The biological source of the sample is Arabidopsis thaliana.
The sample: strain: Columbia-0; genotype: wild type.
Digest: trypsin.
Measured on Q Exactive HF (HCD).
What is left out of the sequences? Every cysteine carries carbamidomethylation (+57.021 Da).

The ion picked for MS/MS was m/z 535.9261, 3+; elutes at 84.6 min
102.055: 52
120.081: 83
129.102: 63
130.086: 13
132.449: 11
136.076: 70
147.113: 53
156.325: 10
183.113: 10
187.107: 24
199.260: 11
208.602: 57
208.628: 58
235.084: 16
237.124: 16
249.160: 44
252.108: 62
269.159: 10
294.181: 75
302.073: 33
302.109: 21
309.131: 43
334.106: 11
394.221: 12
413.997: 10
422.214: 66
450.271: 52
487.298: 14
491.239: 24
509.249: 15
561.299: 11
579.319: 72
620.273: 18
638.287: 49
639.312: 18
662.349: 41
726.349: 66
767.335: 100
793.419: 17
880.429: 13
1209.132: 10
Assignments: 147.113: y1 +K; 294.181: y2 +F; 450.271: y4 +GV; 579.319: y5 +E; 726.349: y6 +M(ox); 252.108: b2 +NH; 309.131: b3 +G; 422.214: b4 +I; 509.249: b5 +S; 638.287: b6 +E; 767.335: b7 +E; 880.429: b8 +L; 129.102: y1-H2O; 130.086: y1-NH3; 561.299: y5-H2O; 662.349: y6-CH4SO; 235.084: b2-NH3; 491.239: b5-H2O; 620.273: b6-H2O; 394.221: a4; 334.106: int M(ox)EG; 102.055: imm(E); 120.081: imm(F)
Candidate sequences:
- NHGISEELM(ox)EGVFK (99%)
PTMs: oxidation on M9
Formula: C69H108N18O24S
Precursor error: +3.7 ppm
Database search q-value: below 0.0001
Stretches of unproven order: N1-H2, G11-V12